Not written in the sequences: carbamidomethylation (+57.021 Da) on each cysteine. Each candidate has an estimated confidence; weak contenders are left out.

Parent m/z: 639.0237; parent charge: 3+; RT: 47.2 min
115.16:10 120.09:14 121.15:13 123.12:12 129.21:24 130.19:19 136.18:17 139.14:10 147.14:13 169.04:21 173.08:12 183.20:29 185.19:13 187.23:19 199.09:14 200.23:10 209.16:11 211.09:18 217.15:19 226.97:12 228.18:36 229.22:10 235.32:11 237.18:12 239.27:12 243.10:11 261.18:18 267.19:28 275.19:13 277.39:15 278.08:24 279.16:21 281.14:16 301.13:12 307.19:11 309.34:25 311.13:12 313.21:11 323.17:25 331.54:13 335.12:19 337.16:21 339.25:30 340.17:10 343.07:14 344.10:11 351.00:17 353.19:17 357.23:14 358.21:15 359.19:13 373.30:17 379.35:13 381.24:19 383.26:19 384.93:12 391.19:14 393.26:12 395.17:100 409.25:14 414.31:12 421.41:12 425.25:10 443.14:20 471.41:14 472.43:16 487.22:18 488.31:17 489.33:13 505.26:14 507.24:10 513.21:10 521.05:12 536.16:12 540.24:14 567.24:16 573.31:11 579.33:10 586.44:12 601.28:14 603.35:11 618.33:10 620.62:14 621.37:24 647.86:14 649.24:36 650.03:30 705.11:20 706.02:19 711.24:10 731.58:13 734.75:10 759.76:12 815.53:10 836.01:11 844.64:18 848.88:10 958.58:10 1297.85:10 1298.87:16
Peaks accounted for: 136.18: Y immonium, 147.14: y1, 211.09: b2-NH3, 228.18: b2, 275.19: y2, 391.19: b3, 395.17: y10-H2O+++, 487.22: y4 or b4-H2O, 505.26: b4, 618.33: b5, 649.24: y11++, 731.58: y6, 844.64: y7 or y14++, 958.58: y8, 1297.85: y11
Proposed peptides: {"LNYNLPLENIEDVLKK": "99%"}
PTMs: none | Elemental formula: C87H143N21O27 | Error: +1.6 ppm | Intensity explained: 21% | Backbone bonds with an ion: 8 of 15 | Observed mass: 1914.049 Da

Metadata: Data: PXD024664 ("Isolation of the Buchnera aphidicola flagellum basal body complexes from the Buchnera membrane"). The sample comes from Buchnera aphidicola str. APS (Acyrthosiphon pisum). Tests a procedure to isolate flagellum basal body complexes from the membrane of the aphid endosymbiont Buchnera aphidicola. Samples were taken at five successive purification steps (lysate, pH 10, first spin, third spin, final pellet) and analysed by proteomics to follow the enrichment of flagellum-related proteins. Sample details: strain: APS (symbiont of Acyrthosiphon pisum); material: Buchnera cells isolated from pea aphids; host: Acyrthosiphon pisum line LSR1, 4th instar. For digestion, trypsin was used. Analysis was carried out on Orbitrap Fusion. MS2 resolution: low (0.5 m/z tolerance).